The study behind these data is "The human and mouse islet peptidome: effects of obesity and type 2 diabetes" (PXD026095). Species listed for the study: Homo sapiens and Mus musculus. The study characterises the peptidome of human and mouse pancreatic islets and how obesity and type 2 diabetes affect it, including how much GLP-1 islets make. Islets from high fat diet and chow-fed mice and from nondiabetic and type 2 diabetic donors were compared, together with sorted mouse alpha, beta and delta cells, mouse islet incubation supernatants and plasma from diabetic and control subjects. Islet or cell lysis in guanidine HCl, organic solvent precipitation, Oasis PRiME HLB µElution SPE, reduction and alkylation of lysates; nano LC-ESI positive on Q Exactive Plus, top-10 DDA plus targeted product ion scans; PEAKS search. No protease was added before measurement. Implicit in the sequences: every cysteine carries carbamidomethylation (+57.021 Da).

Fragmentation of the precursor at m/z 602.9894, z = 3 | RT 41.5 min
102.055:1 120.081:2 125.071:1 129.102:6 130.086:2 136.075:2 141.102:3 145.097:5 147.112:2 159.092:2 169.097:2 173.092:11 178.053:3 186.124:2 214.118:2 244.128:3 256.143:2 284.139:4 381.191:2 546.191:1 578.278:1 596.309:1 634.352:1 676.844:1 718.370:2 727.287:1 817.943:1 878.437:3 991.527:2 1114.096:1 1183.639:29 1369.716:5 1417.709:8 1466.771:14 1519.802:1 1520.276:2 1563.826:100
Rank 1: TAAPPWPGGVSVRTGPEK
Chance of being right: 0.90
Runners-up: -
Modifications: none
Molecular formula: C81H127N23O24
Intensity explained: 87%
Organism: Homo sapiens
Observed mass: 1805.946 Da
Annotation: y1 +K = 147.112, y12 = 1183.639, y13 +W = 1369.716, y14 +P = 1466.771, y15 +P = 1563.826, b2 +TA = 173.092, b3 +A = 244.128, y1-H2O = 129.102, y1-NH3 = 130.086, y13-NH3²⁺ = 676.844, b15-NH3 = 1417.709, a2 = 145.097, int(AP-CO) = 141.102, int(AP) = 169.097, int(GGV) = 214.118, int(PW-CO) = 256.143, int(PW) = 284.139, int(PPW) = 381.191, imm E = 102.055, imm W = 159.092